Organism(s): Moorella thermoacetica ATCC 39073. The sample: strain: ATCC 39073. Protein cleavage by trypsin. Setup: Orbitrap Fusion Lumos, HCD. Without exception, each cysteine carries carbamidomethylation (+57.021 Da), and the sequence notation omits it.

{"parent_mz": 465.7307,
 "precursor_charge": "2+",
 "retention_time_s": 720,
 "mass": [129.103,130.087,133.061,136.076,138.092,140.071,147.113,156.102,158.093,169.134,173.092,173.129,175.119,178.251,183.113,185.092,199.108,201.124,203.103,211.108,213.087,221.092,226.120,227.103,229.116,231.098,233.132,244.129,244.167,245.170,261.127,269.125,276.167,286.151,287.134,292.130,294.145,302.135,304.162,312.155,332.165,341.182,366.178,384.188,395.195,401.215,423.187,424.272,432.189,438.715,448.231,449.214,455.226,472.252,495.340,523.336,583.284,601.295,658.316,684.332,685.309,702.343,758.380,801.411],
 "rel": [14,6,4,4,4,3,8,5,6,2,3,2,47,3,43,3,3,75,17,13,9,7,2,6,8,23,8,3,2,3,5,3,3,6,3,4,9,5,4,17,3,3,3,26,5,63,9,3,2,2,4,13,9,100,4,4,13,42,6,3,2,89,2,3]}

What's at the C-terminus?
That is arginine (R).

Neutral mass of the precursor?
Result 929.447 Da; calc: (m/z − 1.00728) × 2.

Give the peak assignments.
- 472.252: y4
- 702.343: y6
- 201.124: a2
- 401.215: y3
- 175.119: y1
- 601.295: y5
- 384.188: y3-NH3
- 231.098: internal TE
- 312.155: b3-H2O
- 203.103: internal TE-CO
- 583.284: y5-H2O
- 211.108: b2-H2O
- 213.087: internal TE-H2O
- 455.226: y4-NH3
- 229.116: b2
- 286.151: y2-H2O
- 158.093: y1-NH3
- 227.103: internal PE
- 302.135: internal TEA
- 304.162: y2
- 801.411: y7
- 684.332: y6-H2O
- 287.134: y2-NH3
- 199.108: internal PE-CO
- 685.309: y6-NH3

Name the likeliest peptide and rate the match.
EVTEAPER, probability 0.99